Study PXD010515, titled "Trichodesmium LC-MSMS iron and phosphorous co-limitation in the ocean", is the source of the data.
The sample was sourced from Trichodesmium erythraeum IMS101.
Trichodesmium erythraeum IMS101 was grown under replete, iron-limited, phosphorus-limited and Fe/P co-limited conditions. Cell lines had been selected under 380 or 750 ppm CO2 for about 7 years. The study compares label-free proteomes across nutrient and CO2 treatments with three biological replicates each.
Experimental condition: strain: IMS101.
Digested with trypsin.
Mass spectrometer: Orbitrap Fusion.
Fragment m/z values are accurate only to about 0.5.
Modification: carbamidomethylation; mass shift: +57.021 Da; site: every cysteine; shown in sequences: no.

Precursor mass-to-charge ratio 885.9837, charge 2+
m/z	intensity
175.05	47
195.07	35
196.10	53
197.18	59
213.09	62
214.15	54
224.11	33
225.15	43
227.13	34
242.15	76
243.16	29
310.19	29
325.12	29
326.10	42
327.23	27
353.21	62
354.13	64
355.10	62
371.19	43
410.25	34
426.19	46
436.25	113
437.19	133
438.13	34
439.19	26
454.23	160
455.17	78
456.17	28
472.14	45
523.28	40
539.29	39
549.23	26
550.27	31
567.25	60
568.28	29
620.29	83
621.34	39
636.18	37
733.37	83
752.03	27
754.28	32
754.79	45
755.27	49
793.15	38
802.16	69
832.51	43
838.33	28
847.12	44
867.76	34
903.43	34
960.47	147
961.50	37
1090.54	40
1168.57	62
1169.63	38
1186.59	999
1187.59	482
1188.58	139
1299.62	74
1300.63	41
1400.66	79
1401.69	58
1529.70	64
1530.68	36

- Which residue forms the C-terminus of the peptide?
  Arginine, R.

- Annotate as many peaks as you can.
  - 175.05: y1
- 224.11: b2-H2O
- 225.15: b2-NH3
- 242.15: b2
- 353.21: b3-H2O
- 354.13: b3-NH3
- 371.19: b3
- 454.23: b4-H2O
- 472.14: b4
- 567.25: b5-H2O
- 620.29: y6
- 621.34: y6 iso1
- 733.37: y7
- 832.51: y8
- 903.43: y9
- 960.47: y10
- 961.50: y10 iso1
- 1168.57: y12-H2O
- 1186.59: y12
- 1187.59: y12 iso1
- 1299.62: y13
- 1300.63: y13 iso1
- 1400.66: y14
- 1401.69: y14 iso1
- 1529.70: y15
- 1530.68: y15 iso1

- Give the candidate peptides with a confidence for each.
  QLETLPEGAVIGTSSLR - very strong

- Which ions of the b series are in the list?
  b2, b3 and b4.

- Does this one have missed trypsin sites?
  Count: 0.

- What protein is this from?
  Porphobilinogen deaminase (hemC, Q10VY0), residues 122 to 138.